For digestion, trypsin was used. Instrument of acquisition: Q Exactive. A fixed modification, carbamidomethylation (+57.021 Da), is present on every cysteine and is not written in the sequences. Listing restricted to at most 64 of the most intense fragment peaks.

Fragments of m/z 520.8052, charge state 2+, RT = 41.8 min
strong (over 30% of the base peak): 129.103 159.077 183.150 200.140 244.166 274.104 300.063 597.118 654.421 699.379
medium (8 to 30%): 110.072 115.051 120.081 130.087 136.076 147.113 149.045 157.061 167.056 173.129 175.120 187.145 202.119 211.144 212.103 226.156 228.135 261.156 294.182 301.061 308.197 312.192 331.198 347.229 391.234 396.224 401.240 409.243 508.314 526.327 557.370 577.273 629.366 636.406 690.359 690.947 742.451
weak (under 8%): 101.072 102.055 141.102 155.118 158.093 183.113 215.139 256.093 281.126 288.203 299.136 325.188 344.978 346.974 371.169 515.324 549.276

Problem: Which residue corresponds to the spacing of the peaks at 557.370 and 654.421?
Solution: They sit 97.051 apart, and that matches proline (P) (residue mass 97.053).

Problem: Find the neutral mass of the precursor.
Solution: Multiplying (m/z − 1.00728) by 2 gives a neutral mass of 1039.596 Da.

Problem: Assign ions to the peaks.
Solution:
147.113: y1 +K
347.229: y3 +TV
557.370: y5 +PL
654.421: y6 +P
159.077: b2 +TG
274.104: b3 +D
129.103: y1-H2O
130.087: y1-NH3
636.406: y6-H2O
256.093: b3-H2O
294.182: internal-PLT-H2O
308.197: internal-LPP
312.192: internal-PLT
409.243: internal-PPLT
508.314: internal-PPLTV

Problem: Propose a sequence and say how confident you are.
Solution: TGDLPPLTVK
P(correct): 0.99
Another precursor seems to contribute: SDPLNALSPK (2+, m/z 521.28): y2 244.166, y3 331.198, y5 515.324, y6 629.366, y7 742.451